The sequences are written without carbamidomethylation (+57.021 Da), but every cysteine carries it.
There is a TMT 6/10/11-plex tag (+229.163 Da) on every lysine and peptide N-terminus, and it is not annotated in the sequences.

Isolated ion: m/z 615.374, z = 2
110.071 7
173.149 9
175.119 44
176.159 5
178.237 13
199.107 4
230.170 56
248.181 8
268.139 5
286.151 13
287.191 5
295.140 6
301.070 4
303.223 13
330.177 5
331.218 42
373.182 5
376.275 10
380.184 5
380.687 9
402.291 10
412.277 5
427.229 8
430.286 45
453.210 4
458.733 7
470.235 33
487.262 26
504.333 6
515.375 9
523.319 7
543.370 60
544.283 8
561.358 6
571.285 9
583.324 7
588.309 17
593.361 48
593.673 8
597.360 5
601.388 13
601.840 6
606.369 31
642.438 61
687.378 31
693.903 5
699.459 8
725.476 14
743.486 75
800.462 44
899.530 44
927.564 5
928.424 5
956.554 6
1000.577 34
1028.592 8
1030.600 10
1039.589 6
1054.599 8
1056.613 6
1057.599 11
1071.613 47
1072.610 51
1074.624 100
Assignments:
ion	m/z
y1	175.119
y4	487.262
y5	588.309
y6	687.378
y7	800.462
y8	899.530
b1	331.218
b2	430.286
b3	543.370
b4	642.438
b5	743.486
b7	927.564
y2-NH3	286.151
y3-NH3	373.182
y4-NH3	470.235
y5-NH3	571.285
b2-H2O	412.277
b5-H2O	725.476
a1	303.223
a2	402.291
a3	515.375
parent-H2O(2+)	606.369
internal-TP	199.107
cleaved tag	230.170
Peptide call: TVIVTPSQR, probability 99%
Formula: C51[13C]4H97N14[15N]O16
Monoisotopic mass: 1228.7342 Da
Share of listed intensity explained: 57%
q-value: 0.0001
From protein: phosphoenolpyruvate carboxykinase (GTP) (PCK2, A0ABI7ZXR9)
Location: 109-117
Protein's organism: Felis catus

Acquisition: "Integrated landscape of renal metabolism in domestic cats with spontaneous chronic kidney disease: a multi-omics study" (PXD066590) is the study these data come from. The sample comes from Felis catus. Experimental condition: material: kidney medulla. Enzyme used for proteolysis: trypsin. Tandem mass spectra were obtained on Orbitrap Fusion Lumos.